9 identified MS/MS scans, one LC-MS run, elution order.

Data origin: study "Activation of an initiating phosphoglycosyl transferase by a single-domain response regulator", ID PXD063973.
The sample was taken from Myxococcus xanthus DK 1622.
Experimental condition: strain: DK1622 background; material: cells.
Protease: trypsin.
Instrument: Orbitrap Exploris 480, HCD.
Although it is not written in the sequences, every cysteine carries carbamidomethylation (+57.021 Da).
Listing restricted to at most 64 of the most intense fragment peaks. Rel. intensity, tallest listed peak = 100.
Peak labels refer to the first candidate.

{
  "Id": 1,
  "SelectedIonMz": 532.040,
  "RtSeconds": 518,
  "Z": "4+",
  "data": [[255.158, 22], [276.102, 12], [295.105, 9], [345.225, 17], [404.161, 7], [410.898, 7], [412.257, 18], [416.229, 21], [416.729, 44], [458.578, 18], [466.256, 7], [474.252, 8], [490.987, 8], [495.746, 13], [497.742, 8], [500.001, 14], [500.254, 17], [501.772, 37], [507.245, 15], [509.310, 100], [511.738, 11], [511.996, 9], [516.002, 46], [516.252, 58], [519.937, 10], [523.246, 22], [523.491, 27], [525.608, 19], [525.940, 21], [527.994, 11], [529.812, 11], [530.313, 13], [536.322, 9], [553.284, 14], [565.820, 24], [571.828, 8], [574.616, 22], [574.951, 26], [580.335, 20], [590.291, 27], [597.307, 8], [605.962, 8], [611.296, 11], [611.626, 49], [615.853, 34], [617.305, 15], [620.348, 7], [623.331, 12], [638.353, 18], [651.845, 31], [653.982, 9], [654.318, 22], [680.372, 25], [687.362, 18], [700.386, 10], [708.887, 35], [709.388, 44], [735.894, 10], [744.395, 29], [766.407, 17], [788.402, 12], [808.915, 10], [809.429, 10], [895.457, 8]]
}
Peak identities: y4 (412.257); y5 (509.310); y5++ (255.158); y6 (638.353); y7 (709.388); y8 (766.407); y9 (895.457); b5 (536.322); b10++ (529.812); b11++ (580.335); b12++ (615.853); b12+++ (410.898); b13++ (680.372); b14++ (708.887); b15++ (744.395); b16++ (808.915); y6-H2O (620.348); b11-NH3++ (571.828); b15-NH3++ (735.894); b10++ isotope (530.313)
Suggested sequence: GRPPKPKPEATAEGAEPPAPK, probable
Bonds covered: 9 of 20
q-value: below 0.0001
Protein match: Transcriptional regulator CarD (carD, Q1D0R2)
Order taken from the database: G1-K5, P6-A10, P18-K21

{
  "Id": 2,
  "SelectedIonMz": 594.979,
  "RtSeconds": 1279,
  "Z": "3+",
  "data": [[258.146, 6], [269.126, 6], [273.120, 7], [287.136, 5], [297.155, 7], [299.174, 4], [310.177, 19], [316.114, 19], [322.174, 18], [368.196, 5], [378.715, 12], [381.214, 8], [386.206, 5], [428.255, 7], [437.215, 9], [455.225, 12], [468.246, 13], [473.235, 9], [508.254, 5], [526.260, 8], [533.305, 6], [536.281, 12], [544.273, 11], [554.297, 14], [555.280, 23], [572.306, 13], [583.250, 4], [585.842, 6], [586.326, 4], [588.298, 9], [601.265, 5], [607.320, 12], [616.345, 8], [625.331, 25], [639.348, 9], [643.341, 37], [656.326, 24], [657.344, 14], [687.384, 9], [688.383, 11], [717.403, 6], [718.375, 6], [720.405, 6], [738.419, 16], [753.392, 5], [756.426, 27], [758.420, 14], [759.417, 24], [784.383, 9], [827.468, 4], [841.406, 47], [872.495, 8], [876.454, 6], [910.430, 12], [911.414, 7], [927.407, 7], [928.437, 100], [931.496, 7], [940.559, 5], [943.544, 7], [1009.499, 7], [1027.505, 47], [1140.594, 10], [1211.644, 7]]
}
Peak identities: y2 (310.177); y3 (381.214); y4 (468.246); y5 (555.280); y6 (656.326); y7 (784.383); y8 (841.406); y9 (928.437); y10 (1027.505); y11 (1140.594); b5 (386.206); b6 (473.235); b7 (572.306); b8 (643.341); b9 (756.426); y9-H2O (910.430); y9-NH3 (911.414); y10-H2O (1009.499); b4-H2O (297.155); b5-H2O (368.196); b6-H2O (455.225); b7-H2O (554.297); b8-H2O (625.331); b9-H2O (738.419); internal ASV (258.146); internal GQT-H2O (269.126); internal SGQ (273.120); internal GQT (287.136)
Suggested sequence: VGASASVAIVSGQTSSAKY, secure
Bonds covered: 13 of 18
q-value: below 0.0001
Protein match: Deoxyribose-phosphate aldolase (deoC, Q1D0G6)
Order taken from the database: V1-A5, K18-Y19
Probably mixed in: DEALAALQAER/2 at m/z 593.81, with b3 (316.114); y5 (616.345); y6 (687.384); y7 (758.420)

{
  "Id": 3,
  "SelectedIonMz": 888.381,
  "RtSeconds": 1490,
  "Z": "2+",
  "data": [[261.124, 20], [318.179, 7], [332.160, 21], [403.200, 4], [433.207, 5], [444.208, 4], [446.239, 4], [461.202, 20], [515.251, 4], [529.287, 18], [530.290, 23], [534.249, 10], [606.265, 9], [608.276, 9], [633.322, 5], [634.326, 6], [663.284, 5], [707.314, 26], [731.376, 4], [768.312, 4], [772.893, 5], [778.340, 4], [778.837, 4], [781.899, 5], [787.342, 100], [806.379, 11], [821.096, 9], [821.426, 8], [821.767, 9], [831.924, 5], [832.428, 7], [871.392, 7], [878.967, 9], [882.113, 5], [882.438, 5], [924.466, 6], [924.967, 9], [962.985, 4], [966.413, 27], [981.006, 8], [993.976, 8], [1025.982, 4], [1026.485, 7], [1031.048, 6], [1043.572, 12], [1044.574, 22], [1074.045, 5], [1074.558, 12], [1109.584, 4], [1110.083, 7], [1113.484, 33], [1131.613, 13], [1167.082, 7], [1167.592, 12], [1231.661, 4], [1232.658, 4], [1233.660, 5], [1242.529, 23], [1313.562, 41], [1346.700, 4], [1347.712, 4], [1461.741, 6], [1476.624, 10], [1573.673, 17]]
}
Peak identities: y3 (318.179); y4 (446.239); y5 (606.265); y6 (707.314); y7 (806.379); y8 (966.413); y9 (1113.484); y10 (1242.529); y11 (1313.562); y12 (1476.624); y13 (1573.673); y13++ (787.342); b6 (663.284); y13-H2O++ (778.340); y13-NH3++ (778.837); internal PY (261.124); internal PYA (332.160); internal PYAE (461.202); internal PYAEF (608.276)
Suggested sequence: AMPYAEFCVTCQGNK, secure
Bonds covered: 11 of 14
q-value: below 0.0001
Protein match: C4-type zinc finger domain protein, DksA/TraR family (MXAN_5718, Q1D0G7)
Order taken from the database: A1-M2, G13-K15
Probably mixed in: VLTGGNTSPSLLVTEER/2 at m/z 886.97, with y3 (433.207); y4 (534.249); y5 (633.322); y9 (1043.572); y11 (1231.661)

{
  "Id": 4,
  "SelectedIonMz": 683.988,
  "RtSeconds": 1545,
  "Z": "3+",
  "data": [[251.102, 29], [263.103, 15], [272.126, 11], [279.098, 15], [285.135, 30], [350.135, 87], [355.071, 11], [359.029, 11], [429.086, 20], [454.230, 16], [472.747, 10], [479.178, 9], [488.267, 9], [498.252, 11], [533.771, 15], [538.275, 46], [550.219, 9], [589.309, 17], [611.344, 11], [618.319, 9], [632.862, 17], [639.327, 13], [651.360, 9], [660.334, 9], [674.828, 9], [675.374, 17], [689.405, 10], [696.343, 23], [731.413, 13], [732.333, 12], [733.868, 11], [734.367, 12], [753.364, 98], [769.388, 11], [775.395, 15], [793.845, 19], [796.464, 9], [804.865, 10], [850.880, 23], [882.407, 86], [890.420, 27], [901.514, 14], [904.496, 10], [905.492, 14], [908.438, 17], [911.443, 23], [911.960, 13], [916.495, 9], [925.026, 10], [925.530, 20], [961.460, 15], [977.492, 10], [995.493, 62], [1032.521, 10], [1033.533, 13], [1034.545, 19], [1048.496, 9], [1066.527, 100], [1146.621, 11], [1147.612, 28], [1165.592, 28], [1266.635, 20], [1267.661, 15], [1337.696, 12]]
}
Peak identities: y4 (538.275); y5 (639.327); y6 (696.343); y7 (753.364); y8 (882.407); y9 (995.493); y9++ (498.252); y10 (1066.527); y10++ (533.771); y11 (1165.592); y12 (1266.635); y13 (1337.696); y14++ (733.868); y15++ (769.388); y17++ (908.438); b3 (350.135); y9-H2O (977.492); y13-H2O++ (660.334); internal DY-CO (251.102); internal FD (263.103); internal AEA (272.126); internal DY (279.098); internal DYAE (479.178); y14++ isotope (734.367)
Suggested sequence: SFDYAEATVALEGGTPHER, secure
Bonds covered: 14 of 18
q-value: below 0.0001
Protein match: Maltokinase (MXAN_3683, Q1D653)
Order taken from the database: S1-F2, P16-R19
Probably mixed in: FHSNQSADVFHMGQNAADWTFHGK/4 at m/z 683.80, with b2 (285.135); y5 (589.309); y6 (775.395); y7 (890.420); y8 (961.460)

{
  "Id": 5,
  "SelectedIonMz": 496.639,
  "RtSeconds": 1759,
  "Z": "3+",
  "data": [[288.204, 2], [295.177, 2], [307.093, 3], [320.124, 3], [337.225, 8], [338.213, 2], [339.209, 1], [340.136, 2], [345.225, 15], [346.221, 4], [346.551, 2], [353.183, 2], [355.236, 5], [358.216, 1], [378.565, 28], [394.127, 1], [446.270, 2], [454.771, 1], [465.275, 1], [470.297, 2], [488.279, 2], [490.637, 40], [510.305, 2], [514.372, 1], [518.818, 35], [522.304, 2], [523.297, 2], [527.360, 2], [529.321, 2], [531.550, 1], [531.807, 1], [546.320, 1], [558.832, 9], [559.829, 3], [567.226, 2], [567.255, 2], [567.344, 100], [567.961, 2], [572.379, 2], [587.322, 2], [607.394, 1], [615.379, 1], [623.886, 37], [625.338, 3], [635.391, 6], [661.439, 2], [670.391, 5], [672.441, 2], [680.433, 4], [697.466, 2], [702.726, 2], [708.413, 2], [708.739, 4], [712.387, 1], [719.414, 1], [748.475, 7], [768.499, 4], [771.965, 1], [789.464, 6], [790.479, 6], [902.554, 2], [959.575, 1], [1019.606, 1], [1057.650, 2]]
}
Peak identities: y3 (345.225); y6 (670.391); y8++ (470.297); y9++ (518.818); y10++ (567.344); y10+++ (378.565); y11++ (623.886); y12++ (680.433); b3 (355.236); y9-NH3 (1019.606); y9-NH3++ (510.305); y10-NH3++ (558.832); y11-NH3++ (615.379); b3-H2O (337.225); b3-NH3 (338.213); precursor-H2O+++ (490.637)
Suggested sequence: QLLPPLRPLDVAR, secure
Bonds covered: 7 of 12
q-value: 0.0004
Protein match: Non-ribosomal peptide synthase (MXAN_4532, Q1D3S3)
Order taken from the database: L6-R7, P8-D10, V11-R13

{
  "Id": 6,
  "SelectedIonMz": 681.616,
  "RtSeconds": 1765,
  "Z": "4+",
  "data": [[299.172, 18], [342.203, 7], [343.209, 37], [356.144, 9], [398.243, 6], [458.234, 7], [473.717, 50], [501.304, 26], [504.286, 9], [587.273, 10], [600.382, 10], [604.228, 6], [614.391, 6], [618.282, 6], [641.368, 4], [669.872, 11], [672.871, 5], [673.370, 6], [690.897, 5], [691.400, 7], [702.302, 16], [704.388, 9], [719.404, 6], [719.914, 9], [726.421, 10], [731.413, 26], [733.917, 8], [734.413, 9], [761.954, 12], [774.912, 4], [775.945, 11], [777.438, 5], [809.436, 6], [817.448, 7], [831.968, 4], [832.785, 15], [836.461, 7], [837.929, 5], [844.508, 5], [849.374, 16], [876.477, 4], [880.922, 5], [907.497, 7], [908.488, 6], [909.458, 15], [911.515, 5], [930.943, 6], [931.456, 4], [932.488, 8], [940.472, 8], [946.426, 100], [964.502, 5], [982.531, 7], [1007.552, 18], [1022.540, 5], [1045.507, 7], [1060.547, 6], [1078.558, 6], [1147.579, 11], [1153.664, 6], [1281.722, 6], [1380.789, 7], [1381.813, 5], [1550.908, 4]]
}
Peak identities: y3 (343.209); y4 (458.234); y5 (587.273); y6 (702.302); y7 (849.374); y8 (946.426); y8++ (473.717); y9 (1045.507); y22+++ (832.785); b3 (299.172); b4 (398.243); b14-NH3++ (774.912); precursor+++ (908.488); internal IDI (342.203); internal PFDED (604.228)
Suggested sequence: VQAVVQELRGEKIDIVPFDEDPAR, probable
Bonds covered: 10 of 23
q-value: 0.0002
Protein match: Transcription termination/antitermination protein NusA (nusA, Q1DAM8)
Order taken from the database: V1-Q2, V5-I15, P22-R24

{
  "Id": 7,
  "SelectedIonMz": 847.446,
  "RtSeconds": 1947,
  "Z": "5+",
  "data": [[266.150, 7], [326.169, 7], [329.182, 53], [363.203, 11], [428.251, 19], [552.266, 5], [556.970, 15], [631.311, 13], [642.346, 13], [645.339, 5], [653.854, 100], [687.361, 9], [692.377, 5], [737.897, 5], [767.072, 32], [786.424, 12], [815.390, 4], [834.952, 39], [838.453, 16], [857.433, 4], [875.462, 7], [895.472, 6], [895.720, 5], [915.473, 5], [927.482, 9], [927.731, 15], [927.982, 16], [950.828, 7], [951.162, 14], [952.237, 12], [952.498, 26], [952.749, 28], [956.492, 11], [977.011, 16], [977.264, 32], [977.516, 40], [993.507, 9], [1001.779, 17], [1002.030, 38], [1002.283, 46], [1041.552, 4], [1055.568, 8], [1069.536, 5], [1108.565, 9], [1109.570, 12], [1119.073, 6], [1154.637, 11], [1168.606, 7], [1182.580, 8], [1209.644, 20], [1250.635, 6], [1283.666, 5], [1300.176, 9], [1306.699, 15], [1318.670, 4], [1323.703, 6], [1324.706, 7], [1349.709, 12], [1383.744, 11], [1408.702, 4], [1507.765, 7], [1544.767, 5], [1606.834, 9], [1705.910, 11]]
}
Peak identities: y6 (642.346); y10 (1041.552); y12 (1209.644); y13 (1306.699); y13++ (653.854); y15++ (737.897); y16++ (786.424); y17++ (834.952); y17+++ (556.970); y22+++ (767.072); y25+++ (875.462); y27+++ (950.828); b3 (329.182); b4 (428.251); b12 (1383.744); b12++ (692.377); y13-NH3++ (645.339); internal PPA (266.150); internal LDP (326.169); internal PPPA (363.203); internal PEPLD (552.266); internal PKEFE (631.311); y27+++ isotope (951.162)
Suggested sequence: TQVVVETLERLDPEPLDPKEFEPPPAPPAAEAKPAPETK, probable
Bonds covered: 12 of 38
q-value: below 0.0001
Protein match: OB-fold nucleic acid binding domain protein (MXAN_2808, Q1D8J8)
Order taken from the database: T1-V3, V5-D12, P13-E14, P15-D17, P18-E22, P25-A26, P28-A29, A30-K33, P34-K39

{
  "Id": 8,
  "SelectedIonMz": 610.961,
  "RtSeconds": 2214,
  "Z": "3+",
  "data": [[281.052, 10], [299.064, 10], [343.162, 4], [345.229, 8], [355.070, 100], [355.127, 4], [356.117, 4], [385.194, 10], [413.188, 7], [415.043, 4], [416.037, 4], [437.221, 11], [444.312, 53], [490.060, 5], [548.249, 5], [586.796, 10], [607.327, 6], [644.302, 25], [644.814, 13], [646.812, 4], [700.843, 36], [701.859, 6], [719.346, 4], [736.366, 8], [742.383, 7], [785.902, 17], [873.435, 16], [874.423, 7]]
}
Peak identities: y3 (345.229); y5 (607.327); y6 (736.366); y7 (873.435); y7++ (437.221); y10++ (586.796); y11++ (644.302); y12++ (700.843); y14++ (785.902); y6-NH3 (719.346); b4-H2O (413.188)
Suggested sequence: EMGLLDDALHEFDVAR, secure
Bonds covered: 8 of 15
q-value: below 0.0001
Protein match: TPR domain protein (MXAN_5766, Q1D0C0)
Order taken from the database: E1-M2, G3-L4, D7-L9, F12-D13, V14-R16

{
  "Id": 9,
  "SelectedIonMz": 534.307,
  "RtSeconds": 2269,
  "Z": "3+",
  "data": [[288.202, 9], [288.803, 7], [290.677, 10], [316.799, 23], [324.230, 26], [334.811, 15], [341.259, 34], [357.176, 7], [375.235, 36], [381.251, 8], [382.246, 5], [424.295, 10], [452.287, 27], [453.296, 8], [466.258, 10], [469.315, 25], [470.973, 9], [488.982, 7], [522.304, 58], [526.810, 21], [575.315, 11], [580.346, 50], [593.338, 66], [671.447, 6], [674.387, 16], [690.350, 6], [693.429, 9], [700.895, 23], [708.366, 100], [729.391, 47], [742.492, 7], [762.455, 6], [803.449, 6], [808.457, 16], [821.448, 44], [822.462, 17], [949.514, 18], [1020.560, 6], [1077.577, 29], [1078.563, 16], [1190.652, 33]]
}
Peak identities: y2 (288.202); y3 (375.235); y4 (522.304); y5 (593.338); y6 (708.366); y7 (821.448); y8 (949.514); y9 (1020.560); y10 (1077.577); y11 (1190.652); y13++ (700.895); y6-H2O (690.350); y7-H2O (803.449); y8-H2O++ (466.258); b8-H2O (762.455); internal PLL (324.230); internal QLD (357.176); internal PLLG (381.251); internal PLLGA (452.287); internal PLLGAQ (580.346)
Suggested sequence: TVPLLGAQLDAFSLR, secure
Bonds covered: 11 of 14
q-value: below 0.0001
Protein match: Uncharacterized protein (MXAN_7134, Q1CWH6)
Order taken from the database: T1-V2, P3-L4, L14-R15